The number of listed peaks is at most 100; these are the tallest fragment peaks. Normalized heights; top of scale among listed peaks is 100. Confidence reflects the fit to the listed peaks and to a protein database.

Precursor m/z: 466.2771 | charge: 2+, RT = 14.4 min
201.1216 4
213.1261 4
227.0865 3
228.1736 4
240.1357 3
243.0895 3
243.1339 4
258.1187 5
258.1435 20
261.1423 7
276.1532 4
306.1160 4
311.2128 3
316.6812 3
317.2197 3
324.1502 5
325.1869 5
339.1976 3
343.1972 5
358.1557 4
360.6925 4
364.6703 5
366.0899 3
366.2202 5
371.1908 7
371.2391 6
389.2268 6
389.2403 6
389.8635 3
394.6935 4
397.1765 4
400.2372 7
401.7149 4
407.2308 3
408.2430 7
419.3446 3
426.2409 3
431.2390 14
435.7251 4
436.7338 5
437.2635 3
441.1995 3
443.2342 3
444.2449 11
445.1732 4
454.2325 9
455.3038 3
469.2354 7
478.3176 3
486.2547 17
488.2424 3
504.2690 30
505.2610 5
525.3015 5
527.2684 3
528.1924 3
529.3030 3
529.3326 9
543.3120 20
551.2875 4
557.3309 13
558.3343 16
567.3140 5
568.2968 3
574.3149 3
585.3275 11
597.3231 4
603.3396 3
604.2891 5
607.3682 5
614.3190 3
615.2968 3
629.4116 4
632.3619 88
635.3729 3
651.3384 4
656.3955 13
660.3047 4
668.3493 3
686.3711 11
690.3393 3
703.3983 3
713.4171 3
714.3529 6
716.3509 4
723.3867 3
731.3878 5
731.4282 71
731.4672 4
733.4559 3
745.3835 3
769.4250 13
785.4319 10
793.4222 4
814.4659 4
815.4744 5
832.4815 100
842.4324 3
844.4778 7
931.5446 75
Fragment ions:
mz,ion
276.1532,y2 +EK
389.2403,y3 +I
504.2690,y4 +D
632.3619,y5 +K
316.6812,y5++
731.4282,y6 +V
366.2202,y6++
832.4815,y7 +T
201.1216,b2 +VT
543.3120,b5 +VKD
656.3955,b6 +I
785.4319,b7 +E
258.1435,y2-H2O
486.2547,y4-H2O
713.4171,y6-H2O
814.4659,y7-H2O
525.3015,b5-H2O
931.5446,prec
243.1339,internal IE
343.1972,internal VKD
444.2449,internal TVKD
Call: VTVKDIEK [firm, 99%]
Mods: none
Elemental formula: C41H74N10O14
Theoretical neutral mass: 930.5386 Da
Precursor mass error: +1.1 ppm
Bonds covered: 7 of 7
From protein: Inosine-5'-monophosphate dehydrogenase (guaB, Q577G1)
Location: 204-211
Species: Brucella abortus
Neutral mass: 930.540 Da
Specificity: one end was not made by the enzyme

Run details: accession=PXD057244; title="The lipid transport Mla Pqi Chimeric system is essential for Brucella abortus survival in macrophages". Sampled organism(s): Brucella abortus. Recorded for this sample: material: cell lysate; extract: Strep-tag affinity pull-down of MpcA (MagStrep XT beads). The peptides result from digestion with trypsin. The peptides were measured on timsTOF Pro.